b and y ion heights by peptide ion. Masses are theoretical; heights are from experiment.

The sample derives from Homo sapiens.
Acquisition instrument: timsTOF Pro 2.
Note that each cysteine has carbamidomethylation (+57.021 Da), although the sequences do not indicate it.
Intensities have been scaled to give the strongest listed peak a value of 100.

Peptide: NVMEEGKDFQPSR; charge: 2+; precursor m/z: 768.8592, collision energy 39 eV
[359.2037,81] = y3; [487.2623,100] = y4; [634.3307,76] = y5; [749.3577,55] = y6; [788.3607,72] = b7
[903.3876,61] = b8; [934.4741,57] = y8; [1063.5167,40] = y9; [1192.5593,61] = y10; [1323.5997,44] = y11

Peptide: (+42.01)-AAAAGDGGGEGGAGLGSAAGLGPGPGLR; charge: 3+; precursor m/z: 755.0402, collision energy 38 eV
[256.1292,64] = b3; [327.1663,54] = b4; [384.1878,53] = b5; [442.2773,59] = y4; [499.2147,72] = b6
[499.2987,97] = y5; [556.2361,24] = b7; [596.3515,83] = y6; [613.2576,48] = b8; [640.3595,63] = y15^2
[653.3729,100] = y7; [670.2791,53] = b9; [766.4570,48] = y8; [799.3217,42] = b10; [823.4785,64] = y9
[894.5156,57] = y10; [965.5527,78] = y11; [968.9772,69] = y24^2; [984.4017,39] = b13; [1004.4958,57] = y25^2
[1052.5847,40] = y12; [1109.6062,57] = y13; [1222.6903,47] = y14; [1279.7117,29] = y15; [1407.7703,51] = y17

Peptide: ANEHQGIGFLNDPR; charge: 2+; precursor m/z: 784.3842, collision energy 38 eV
[272.1717,100] = y2; [452.1888,18] = b4; [501.2416,34] = y4; [580.2474,34] = b5; [637.2689,36] = b6
[750.3529,33] = b7; [807.3744,38] = b8; [818.4155,35] = y7; [988.5211,29] = y9; [1067.5269,32] = b10
[1116.5796,15] = y10; [1296.5967,29] = b12

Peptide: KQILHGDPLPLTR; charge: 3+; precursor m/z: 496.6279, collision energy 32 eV
[276.1666,10] = y2; [396.7218,46] = b7^2; [483.3289,27] = b4; [486.3035,100] = y4; [503.2774,56] = y9^2
[559.8195,40] = y10^2; [620.3879,32] = b5; [677.4093,28] = b6; [696.4403,43] = y6; [792.4363,35] = b7
[811.4672,21] = y7; [868.4887,34] = y8; [889.4890,26] = b8; [1005.5476,31] = y9

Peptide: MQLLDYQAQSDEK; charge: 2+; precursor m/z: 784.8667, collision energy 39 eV
[260.1064,74] = b2; [276.1554,68] = y2; [478.2144,15] = y4; [486.2745,52] = b4; [601.3014,57] = b5
[606.2729,62] = y5; [677.3101,71] = y6; [805.3687,29] = y7; [892.4233,100] = b7; [1083.4589,35] = y9
[1196.5430,35] = y10

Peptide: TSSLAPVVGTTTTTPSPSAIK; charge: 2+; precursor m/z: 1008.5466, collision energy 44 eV
[260.1969,15] = y2; [276.1190,39] = b3; [331.2340,30] = y3; [389.2031,42] = b4; [418.2660,16] = y4
[460.2402,100] = b5; [515.3188,20] = y5; [557.2930,17] = b6; [602.3508,19] = y6; [656.3614,29] = b7
[699.4036,67] = y7; [755.4298,71] = b8; [800.4512,31] = y8; [812.4512,18] = b9; [901.4989,16] = y9
[913.4989,23] = b10; [1002.5466,14] = y10; [1014.5466,7] = b11; [1103.5942,27] = y11; [1115.5942,9] = b12
[1204.6420,7] = y12; [1216.6420,10] = b13; [1261.6635,38] = y13; [1317.6897,14] = b14; [1360.7318,9] = y14
[1501.7744,9] = b16; [1556.8530,11] = y16; [1627.8901,11] = y17

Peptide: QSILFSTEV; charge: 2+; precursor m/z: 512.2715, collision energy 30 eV
[329.1819,91] = b3; [348.1765,44] = y3; [442.2660,100] = b4; [582.2770,45] = y5; [589.3344,40] = b5
[676.3665,44] = b6; [777.4141,49] = b7

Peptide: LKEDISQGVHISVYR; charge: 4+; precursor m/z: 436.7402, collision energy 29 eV
[338.1823,60] = y2; [371.2289,41] = b3; [437.2507,26] = y3; [465.7614,69] = y8^2; [486.2558,100] = b4
[524.2827,39] = y4; [573.3067,62] = y10^2; [599.3399,17] = b5; [637.3668,53] = y5; [686.3719,4] = b6
[774.4257,28] = y6; [873.4941,40] = y7; [930.5156,24] = y8

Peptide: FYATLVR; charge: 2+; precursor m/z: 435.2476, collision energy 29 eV
[311.1390,34] = b2; [387.2714,18] = y3; [488.3191,61] = y4; [559.3562,100] = y5; [722.4196,56] = y6

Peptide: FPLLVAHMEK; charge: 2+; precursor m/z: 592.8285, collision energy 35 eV
[471.2966,63] = b4; [544.2548,58] = y4; [615.2919,54] = y5; [714.3604,37] = y6; [778.4610,40] = b7
[827.4444,100] = y7; [909.5015,76] = b8; [940.5284,96] = y8; [1037.5812,44] = y9